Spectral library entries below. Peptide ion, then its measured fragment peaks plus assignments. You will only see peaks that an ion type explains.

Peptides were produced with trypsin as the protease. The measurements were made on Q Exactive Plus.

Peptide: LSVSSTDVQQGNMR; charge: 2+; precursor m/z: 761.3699
159.113 = 13 = internal SV-CO
175.119 = 10 = y1
187.108 = 10 = internal SV
201.124 = 19 = b2
282.181 = 58 = b3-H2O
387.223 = 12 = b4
477.225 = 39 = y4
605.287 = 21 = y5
733.345 = 61 = y6
832.412 = 43 = y7
947.439 = 57 = y8
1048.479 = 29 = y9
1135.520 = 44 = y10
1222.544 = 100 = y11
Certainty: 99%

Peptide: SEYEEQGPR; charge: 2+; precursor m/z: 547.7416
136.076 = 77 = immonium Y
175.117 = 7 = y1
189.087 = 82 = a2
217.082 = 72 = b2
265.119 = 12 = internal EY-CO
272.172 = 8 = y2
293.113 = 26 = internal EY
329.193 = 27 = y3
457.255 = 32 = y4
586.294 = 58 = y5
697.324 = 9 = y6-H2O
715.337 = 66 = y6
878.400 = 100 = y7
Certainty: 99%

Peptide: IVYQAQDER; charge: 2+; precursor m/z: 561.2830
136.076 = 41 = immonium Y
175.119 = 14 = y1
185.165 = 83 = a2
213.160 = 37 = b2
292.129 = 19 = internal YQ
304.162 = 43 = y2
363.169 = 2 = internal YQA
364.672 = 2 = y6-H2O++
419.190 = 4 = y3
547.250 = 8 = y4
618.284 = 51 = y5
728.336 = 3 = y6-H2O
729.318 = 15 = y6-NH3
746.344 = 26 = y6
909.407 = 100 = y7
1008.477 = 10 = y8
Certainty: 99%

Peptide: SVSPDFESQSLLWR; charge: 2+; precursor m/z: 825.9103
159.113 = 95 = a2
175.119 = 43 = y1
185.091 = 15 = internal SP
187.107 = 68 = b2
213.086 = 48 = internal PD
274.141 = 19 = b3
300.119 = 30 = internal SPD
360.158 = 22 = internal PDF
361.199 = 49 = y2
474.282 = 18 = y3
674.403 = 26 = y5
689.346 = 24 = y11++
889.489 = 100 = y7
1018.535 = 67 = y8
1165.601 = 55 = y9
1280.627 = 25 = y10
1377.675 = 28 = y11
Certainty: 99%

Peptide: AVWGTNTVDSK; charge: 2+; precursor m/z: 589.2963
143.118 = 63 = a2
159.092 = 100 = immonium W
171.112 = 13 = b2
234.145 = 33 = y2
349.172 = 8 = y3
495.736 = 13 = y9-NH3++
663.332 = 8 = y6
764.378 = 10 = y7
821.404 = 55 = y8
1007.475 = 27 = y9
Certainty: 99%